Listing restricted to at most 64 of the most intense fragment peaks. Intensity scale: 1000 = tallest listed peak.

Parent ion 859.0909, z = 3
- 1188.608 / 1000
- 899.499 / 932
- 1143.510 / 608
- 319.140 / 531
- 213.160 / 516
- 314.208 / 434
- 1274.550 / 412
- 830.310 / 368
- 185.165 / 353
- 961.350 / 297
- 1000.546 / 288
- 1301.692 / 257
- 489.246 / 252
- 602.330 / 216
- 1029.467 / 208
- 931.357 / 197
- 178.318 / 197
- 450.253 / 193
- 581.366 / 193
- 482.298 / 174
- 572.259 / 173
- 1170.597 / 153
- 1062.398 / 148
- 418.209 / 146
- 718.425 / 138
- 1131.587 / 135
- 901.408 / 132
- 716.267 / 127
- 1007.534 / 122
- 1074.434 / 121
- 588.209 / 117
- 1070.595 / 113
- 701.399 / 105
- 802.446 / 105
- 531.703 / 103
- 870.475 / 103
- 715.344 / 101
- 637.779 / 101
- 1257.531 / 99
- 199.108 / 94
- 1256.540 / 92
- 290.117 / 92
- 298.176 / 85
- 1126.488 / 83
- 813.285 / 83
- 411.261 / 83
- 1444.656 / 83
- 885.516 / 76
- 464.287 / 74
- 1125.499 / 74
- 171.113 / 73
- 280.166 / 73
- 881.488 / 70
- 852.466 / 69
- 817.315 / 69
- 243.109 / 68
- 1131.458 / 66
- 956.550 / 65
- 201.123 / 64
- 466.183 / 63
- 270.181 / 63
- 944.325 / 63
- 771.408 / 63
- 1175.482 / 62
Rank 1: IVTPSGC[Carbamidomethyl]GEQNMIGMTPTVIAVHY (confidence 0.90)
Precursor error: +8.9 ppm
Backbone bonds with an ion: 18 of 23
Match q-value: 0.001
Protein match: Complement C3 (C3, P01024)
Species: Homo sapiens
Annotation: int(IG) = 171.113 | a2 = 185.165 | int(TP) = 199.108 | int(VT) = 201.123 | b2 = 213.160 | int(QN) = 243.109 | int(VTP-18) = 280.166 | int(GMT) = 290.117 | int(VTP) = 298.176 | b3 = 314.208 | y2 = 319.140 | b4 = 411.261 | y3 = 418.209 | y8(2+) = 450.253 | int(PTVIA) = 482.298 | y4 = 489.246 | int(PTVIAV) = 581.366 | int(PSGC[Carbamidomethyl]GE) = 588.209 | y5 = 602.330 | y6 = 701.399 | b7 = 715.344 | y7 = 802.446 | y8-18 = 881.488 | y8 = 899.499 | b9 = 901.408 | y9 = 1000.546 | b10 = 1029.467 | b11-18 = 1125.499 | b11-17 = 1126.488 | y10 = 1131.587 | b11 = 1143.510 | y11-18 = 1170.597 | y11 = 1188.608 | b12-18 = 1256.540 | b12-17 = 1257.531 | b12 = 1274.550 | y12 = 1301.692 | b14 = 1444.656

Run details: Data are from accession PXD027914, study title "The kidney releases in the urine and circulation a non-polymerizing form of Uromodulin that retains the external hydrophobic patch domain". Derived from Homo sapiens. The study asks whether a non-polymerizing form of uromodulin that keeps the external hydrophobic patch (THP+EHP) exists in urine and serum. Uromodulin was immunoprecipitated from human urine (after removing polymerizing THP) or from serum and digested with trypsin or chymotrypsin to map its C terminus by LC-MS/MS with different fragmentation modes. Sample details: method: Orbitrap Fusion Lumos, chymotrypsin digest, EThcD. Digestion protease: chymotrypsin. Peptide fragmentation: HCD.